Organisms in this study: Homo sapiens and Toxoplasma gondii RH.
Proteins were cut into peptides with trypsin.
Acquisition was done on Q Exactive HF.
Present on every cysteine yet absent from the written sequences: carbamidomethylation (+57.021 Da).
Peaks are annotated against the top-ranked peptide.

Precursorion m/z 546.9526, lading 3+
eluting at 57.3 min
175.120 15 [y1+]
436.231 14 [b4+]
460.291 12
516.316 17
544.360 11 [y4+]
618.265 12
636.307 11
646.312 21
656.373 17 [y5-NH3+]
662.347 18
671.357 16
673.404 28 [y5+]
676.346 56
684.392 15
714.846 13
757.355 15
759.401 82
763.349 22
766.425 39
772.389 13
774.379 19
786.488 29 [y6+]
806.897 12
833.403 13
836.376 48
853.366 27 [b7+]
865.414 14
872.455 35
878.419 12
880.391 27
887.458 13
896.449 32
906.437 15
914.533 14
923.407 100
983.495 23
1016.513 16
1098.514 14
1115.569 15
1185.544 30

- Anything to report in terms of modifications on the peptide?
  None to report.

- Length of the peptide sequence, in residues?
  The peptide has 13 residues.

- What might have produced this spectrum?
  HGQICEQLEQLKR
P(correct): 0.99